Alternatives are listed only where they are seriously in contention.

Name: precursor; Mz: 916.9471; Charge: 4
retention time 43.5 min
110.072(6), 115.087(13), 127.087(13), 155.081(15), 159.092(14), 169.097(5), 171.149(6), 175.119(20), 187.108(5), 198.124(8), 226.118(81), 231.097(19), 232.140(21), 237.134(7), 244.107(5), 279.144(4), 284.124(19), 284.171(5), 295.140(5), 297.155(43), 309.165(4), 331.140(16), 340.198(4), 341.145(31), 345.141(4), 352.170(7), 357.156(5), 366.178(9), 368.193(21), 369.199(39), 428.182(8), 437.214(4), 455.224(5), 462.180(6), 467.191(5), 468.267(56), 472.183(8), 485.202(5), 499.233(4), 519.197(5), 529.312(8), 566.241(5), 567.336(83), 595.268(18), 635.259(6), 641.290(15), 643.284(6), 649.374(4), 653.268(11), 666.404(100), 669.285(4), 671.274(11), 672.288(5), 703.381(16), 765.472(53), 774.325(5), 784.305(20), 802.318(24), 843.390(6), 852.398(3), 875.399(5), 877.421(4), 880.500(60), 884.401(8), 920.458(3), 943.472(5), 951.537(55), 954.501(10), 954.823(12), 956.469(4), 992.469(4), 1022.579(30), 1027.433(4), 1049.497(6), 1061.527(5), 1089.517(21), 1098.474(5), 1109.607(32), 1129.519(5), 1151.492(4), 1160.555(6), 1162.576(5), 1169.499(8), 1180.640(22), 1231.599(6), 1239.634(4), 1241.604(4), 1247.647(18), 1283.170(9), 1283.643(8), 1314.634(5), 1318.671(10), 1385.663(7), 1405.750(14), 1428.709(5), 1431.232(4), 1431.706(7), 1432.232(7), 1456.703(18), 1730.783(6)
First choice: (ac)-GHLRGPADSGWMPQAAPC(cam)LSGAPQASAADVVVVHGR (good)
Modifications: acetylation on the N-terminus and carbamidomethylation on C18; Molecular formula: C157H246N50O48S2; Monoisotopic mass: 3663.7787 Da; Precursor mass error: -5.3 ppm; Explained intensity: 65%; Backbone bonds with an ion: 13 of 35; From protein: 3-ketoacyl-CoA thiolase, peroxisomal (ACAA1, P09110); Organism: Homo sapiens; Neutral mass: 3663.759 Da; Residues the ladder does not order: G1-A22, P23-Q24
Matched peaks:
110.072: H immonium
127.087: internal GP-CO
155.081: internal GP
159.092: W immonium
169.097: internal PA
175.119: y(1)
198.124: internal PQ-CO
226.118: internal PQ
232.140: y(2)
237.134: internal VH
244.107: internal GW
284.124: internal PAD
284.171: y(5)^2
297.155: internal PQA
331.140: internal SGW
341.145: internal GPAD
345.141: internal SAAD
352.170: y(3)-NH3
357.156: internal MPQ
368.193: internal PQAA
369.199: y(3)
455.224: internal PQASA
462.180: internal SGWM
468.267: y(4)
567.336: y(5)
649.374: y(6)-NH3
666.404: y(6)
703.381: y(14)^2
765.472: y(7)
877.421: b(17)-H2O^2
880.500: y(8)
951.537: y(9)
1022.579: y(10)
1109.607: y(11)
1180.640: y(12)
1405.750: y(14)

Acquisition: Sample source (organism): Homo sapiens. Fragmentation by HCD.